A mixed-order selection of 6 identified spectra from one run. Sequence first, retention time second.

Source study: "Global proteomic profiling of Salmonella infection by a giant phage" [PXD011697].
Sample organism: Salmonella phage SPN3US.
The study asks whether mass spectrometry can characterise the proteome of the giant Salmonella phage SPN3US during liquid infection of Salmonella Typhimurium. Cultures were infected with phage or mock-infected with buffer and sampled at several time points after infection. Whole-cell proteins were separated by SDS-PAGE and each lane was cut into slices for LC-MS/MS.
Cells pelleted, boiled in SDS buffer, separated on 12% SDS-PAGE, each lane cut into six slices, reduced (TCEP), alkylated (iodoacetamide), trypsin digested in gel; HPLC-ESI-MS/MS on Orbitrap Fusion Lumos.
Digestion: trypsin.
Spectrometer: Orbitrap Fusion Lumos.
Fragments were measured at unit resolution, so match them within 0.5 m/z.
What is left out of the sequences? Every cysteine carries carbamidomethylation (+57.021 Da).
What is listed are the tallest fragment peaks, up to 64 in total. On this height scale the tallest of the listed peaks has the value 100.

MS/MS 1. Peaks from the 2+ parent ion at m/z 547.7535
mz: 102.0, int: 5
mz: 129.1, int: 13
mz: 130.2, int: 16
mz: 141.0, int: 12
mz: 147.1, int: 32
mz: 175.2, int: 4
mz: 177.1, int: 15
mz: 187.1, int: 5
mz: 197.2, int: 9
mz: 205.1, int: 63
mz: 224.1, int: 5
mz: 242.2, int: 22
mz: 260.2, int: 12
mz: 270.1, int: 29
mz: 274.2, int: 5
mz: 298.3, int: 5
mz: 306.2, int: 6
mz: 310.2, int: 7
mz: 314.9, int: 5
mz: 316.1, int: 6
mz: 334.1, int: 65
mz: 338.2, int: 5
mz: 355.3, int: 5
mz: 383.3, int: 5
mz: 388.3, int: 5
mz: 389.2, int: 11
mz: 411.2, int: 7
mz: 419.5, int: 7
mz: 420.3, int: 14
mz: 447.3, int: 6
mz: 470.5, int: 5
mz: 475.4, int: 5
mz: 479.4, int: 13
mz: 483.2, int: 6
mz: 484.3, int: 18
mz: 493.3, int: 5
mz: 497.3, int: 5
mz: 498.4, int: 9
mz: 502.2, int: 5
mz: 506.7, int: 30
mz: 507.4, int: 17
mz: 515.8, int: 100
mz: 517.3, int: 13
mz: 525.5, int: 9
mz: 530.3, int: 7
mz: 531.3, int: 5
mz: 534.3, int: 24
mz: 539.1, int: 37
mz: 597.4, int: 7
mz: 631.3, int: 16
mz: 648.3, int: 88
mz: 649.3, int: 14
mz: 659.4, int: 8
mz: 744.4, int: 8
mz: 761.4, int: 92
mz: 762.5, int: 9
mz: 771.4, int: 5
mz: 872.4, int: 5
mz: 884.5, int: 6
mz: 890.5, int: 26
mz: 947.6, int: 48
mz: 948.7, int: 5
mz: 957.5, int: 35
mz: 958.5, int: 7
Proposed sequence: M[Oxidation]GEINNCLK
Estimated probability: 99%
Peak labels:
129.1: y(1)-H2O
130.2: y(1)-NH3
147.1: y(1)
177.1: a(2)
187.1: b(2)-H2O
205.1: b(2)
242.2: y(2)-H2O
260.2: y(2)
306.2: a(3)
316.1: b(3)-H2O
334.1: b(3)
420.3: y(3)
447.3: b(4)
517.3: y(4)-NH3
534.3: y(4)
539.1: precursor-H2O++
631.3: y(5)-NH3
648.3: y(5)
649.3: y(5) iso1
744.4: y(6)-NH3
761.4: y(6)
762.5: y(6) iso1
872.4: y(7)-H2O
890.5: y(7)
947.6: y(8)
948.7: y(8) iso1
RT (min): 40.1

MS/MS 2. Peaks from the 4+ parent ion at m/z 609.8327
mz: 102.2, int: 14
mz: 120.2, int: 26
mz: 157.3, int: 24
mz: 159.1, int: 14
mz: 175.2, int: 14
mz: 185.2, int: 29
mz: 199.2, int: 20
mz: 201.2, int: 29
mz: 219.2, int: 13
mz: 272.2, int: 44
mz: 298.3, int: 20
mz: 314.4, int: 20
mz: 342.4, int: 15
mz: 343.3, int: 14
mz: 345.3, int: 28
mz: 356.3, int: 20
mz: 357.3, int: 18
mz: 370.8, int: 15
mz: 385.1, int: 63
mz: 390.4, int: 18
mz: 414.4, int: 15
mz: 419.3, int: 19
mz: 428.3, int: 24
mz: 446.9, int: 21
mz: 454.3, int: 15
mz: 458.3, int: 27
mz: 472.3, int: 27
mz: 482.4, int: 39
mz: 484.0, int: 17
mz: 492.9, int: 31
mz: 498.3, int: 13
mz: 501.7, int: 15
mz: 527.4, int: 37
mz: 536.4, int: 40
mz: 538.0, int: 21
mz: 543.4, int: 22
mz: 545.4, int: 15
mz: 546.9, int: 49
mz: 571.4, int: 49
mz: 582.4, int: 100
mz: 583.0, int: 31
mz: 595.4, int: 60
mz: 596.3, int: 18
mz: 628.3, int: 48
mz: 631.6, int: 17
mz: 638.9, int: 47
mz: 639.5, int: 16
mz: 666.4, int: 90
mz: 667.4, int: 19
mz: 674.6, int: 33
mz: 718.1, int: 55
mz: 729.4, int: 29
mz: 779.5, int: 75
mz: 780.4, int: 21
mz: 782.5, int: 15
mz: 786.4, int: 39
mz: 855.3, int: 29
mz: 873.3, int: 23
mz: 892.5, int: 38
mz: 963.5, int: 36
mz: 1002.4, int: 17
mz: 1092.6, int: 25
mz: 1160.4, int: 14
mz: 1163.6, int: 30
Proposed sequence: RPMSVGTGSESAIAEALLAHLGLR
Estimated probability: 99%
Peak labels:
175.2: y(1)
298.3: y(5)++
345.3: y(3)
385.1: b(3)
390.4: y(7)++
446.9: y(8)++
454.3: b(4)-H2O
458.3: y(4)
472.3: b(4)
482.4: y(9)++
501.7: b(10)++
545.4: b(11)++
546.9: y(10)++
571.4: b(5)
582.4: y(11)++
595.4: y(5)
596.3: y(5) iso1
628.3: b(6)
638.9: y(12)++
666.4: y(6)
667.4: y(6) iso1
674.6: y(13)++
718.1: y(14)++
729.4: b(7)
779.5: y(7)
780.4: y(7) iso1
782.5: y(15)++
786.4: b(8)
873.3: b(9)
892.5: y(8)
963.5: y(9)
1002.4: b(10)
1092.6: y(10)
1163.6: y(11)
RT (min): 97.7

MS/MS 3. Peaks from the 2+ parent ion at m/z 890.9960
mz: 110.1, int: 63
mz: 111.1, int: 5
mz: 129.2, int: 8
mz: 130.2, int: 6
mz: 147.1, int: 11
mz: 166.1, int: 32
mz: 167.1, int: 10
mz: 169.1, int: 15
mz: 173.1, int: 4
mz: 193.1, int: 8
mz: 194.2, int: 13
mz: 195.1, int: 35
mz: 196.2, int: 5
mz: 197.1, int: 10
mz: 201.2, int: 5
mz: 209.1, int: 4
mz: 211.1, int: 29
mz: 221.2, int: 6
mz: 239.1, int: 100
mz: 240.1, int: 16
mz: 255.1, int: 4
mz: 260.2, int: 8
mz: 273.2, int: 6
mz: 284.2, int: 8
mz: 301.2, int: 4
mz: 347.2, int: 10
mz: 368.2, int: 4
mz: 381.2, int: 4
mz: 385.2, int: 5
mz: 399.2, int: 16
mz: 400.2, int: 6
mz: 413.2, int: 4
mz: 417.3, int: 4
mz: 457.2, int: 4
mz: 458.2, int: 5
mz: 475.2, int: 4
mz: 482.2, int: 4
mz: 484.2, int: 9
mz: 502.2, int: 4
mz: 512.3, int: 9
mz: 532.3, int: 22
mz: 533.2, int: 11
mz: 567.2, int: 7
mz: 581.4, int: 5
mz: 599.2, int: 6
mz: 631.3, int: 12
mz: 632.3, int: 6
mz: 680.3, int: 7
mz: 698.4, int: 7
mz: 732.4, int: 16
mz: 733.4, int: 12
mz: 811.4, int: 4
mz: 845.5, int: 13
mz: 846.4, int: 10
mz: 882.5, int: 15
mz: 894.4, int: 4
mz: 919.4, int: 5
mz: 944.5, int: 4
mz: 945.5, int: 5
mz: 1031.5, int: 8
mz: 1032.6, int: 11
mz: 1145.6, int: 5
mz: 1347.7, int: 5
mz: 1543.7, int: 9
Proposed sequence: HTPVSDISVLTVGQSLK
Estimated probability: 99%
Peak labels:
129.2: y(1)-H2O
147.1: y(1)
211.1: a(2)
221.2: b(2)-H2O
239.1: b(2)
260.2: y(2)
347.2: y(3)
417.3: b(4)-H2O
457.2: y(4)-H2O
458.2: y(4)-NH3
475.2: y(4)
532.3: y(5)
631.3: y(6)
632.3: y(6) iso1
732.4: y(7) or b(7)-H2O
845.5: y(8)
919.4: b(9)-NH3
944.5: y(9)
RT (min): 65.8

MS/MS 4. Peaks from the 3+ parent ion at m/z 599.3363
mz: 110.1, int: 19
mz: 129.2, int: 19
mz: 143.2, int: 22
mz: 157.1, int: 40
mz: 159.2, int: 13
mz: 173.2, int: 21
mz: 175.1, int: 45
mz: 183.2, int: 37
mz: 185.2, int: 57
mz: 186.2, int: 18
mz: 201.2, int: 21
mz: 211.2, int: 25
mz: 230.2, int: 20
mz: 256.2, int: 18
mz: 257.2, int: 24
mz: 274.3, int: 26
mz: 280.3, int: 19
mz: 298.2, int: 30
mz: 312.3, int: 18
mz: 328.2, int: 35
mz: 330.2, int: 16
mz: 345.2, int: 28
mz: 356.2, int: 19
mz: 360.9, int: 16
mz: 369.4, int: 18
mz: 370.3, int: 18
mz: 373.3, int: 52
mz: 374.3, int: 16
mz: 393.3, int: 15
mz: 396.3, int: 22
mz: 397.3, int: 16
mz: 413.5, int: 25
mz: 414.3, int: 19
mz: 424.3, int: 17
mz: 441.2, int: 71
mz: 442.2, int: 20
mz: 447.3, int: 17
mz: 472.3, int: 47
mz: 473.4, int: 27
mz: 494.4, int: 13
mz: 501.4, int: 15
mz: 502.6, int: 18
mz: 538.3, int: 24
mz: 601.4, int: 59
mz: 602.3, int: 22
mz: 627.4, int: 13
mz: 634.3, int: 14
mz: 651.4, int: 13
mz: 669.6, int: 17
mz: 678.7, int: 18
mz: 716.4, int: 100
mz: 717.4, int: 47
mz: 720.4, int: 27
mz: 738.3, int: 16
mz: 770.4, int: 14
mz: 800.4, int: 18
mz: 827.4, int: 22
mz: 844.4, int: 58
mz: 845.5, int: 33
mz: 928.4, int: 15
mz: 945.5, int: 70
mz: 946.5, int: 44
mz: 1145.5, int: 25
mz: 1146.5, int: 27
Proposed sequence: IAAGQPLSITQDEVVVR
Estimated probability: 99%
Peak labels:
157.1: a(2) or y(1)-H2O
175.1: y(1)
185.2: b(2)
256.2: b(3)
257.2: y(2)-NH3
274.3: y(2)
356.2: y(3)-NH3
360.9: b(8)-H2O++
373.3: y(3)
374.3: y(3) iso1
441.2: b(5)
442.2: b(5) iso1
472.3: y(4)
538.3: b(6)
601.4: y(5)
602.3: y(5) iso1
634.3: b(7)-NH3
651.4: b(7)
678.7: y(12)++
716.4: y(6)
717.4: y(6) iso1
720.4: b(8)-H2O
738.3: b(8)
844.4: y(7)
845.5: y(7) iso1
945.5: y(8)
946.5: y(8) iso1
1145.5: y(10)
RT (min): 69.1

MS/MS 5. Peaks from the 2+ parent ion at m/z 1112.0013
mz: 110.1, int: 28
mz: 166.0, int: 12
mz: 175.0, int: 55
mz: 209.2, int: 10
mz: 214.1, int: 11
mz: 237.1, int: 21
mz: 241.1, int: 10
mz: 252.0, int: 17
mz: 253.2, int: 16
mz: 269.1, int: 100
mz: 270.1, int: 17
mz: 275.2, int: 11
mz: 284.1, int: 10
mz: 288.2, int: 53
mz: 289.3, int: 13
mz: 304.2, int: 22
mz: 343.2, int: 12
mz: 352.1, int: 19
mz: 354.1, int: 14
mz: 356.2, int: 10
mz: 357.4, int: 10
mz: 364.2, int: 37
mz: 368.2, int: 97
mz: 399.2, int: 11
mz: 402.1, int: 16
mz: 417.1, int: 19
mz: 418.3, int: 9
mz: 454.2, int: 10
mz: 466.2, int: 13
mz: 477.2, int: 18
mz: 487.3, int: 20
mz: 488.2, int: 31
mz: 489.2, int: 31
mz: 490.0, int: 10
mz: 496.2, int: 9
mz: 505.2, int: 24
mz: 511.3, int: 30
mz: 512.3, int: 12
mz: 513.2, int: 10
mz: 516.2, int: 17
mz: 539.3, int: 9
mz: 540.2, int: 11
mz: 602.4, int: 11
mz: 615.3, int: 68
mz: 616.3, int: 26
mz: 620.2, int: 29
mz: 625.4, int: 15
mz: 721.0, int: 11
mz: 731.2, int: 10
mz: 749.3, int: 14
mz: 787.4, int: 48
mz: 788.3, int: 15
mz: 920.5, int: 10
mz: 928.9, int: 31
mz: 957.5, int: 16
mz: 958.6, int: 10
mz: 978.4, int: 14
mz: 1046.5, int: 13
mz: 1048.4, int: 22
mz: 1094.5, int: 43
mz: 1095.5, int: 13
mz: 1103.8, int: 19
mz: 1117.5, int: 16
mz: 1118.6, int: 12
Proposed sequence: MHVHDENNECGIGDVVEIR
Estimated probability: 99%
Peak labels:
110.1: imm H
175.0: y(1)
241.1: a(2)
269.1: b(2)
288.2: y(2)
368.2: b(3)
399.2: y(3)-H2O
417.1: y(3)
477.2: a(4)
487.3: b(4)-H2O
505.2: b(4)
516.2: y(4)
615.3: y(5)
616.3: y(5) iso1
620.2: b(5)
731.2: b(6)-H2O
749.3: b(6)
787.4: y(7)
788.3: y(7) iso1
928.9: y(16)++
957.5: y(9)
958.6: y(9) iso1
1046.5: y(18)++
1117.5: y(10)
1118.6: y(10) iso1
RT (min): 57.6

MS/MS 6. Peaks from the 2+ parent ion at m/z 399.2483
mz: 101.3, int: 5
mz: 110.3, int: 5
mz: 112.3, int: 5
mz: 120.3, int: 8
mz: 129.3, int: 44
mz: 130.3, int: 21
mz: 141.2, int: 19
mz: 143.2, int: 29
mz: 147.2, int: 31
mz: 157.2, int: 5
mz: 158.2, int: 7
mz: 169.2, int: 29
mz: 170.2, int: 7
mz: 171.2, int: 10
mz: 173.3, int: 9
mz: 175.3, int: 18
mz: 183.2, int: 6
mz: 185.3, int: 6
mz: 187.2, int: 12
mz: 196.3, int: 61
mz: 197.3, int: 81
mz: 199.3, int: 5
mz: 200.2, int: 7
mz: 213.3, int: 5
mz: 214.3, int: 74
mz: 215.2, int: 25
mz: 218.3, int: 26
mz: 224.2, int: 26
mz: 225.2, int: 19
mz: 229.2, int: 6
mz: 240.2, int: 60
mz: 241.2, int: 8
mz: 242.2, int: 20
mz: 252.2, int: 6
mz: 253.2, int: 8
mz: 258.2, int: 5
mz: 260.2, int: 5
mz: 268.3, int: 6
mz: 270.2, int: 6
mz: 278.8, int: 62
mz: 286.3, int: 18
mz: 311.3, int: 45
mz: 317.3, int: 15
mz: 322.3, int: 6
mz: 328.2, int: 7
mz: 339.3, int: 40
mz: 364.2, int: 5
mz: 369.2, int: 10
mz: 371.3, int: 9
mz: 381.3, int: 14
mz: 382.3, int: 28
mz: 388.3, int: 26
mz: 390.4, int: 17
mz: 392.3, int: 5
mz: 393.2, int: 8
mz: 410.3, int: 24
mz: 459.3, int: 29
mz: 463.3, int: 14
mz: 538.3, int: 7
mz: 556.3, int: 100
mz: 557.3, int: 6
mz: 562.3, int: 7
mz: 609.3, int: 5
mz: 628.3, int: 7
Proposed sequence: QLPAAVAK
Estimated probability: 99%
Peak labels:
147.2: y(1)
200.2: y(2)-H2O
214.3: a(2)
218.3: y(2)
224.2: b(2)-H2O
242.2: b(2)
278.8: y(6)++
311.3: a(3)
317.3: y(3)
322.3: b(3)-NH3
339.3: b(3)
371.3: y(4)-NH3
382.3: a(4)
388.3: y(4)
390.4: precursor-H2O++
392.3: b(4)-H2O
393.2: b(4)-NH3
410.3: b(4)
459.3: y(5)
463.3: b(5)-H2O
556.3: y(6)
557.3: y(6) iso1
562.3: b(6)-H2O
RT (min): 37.1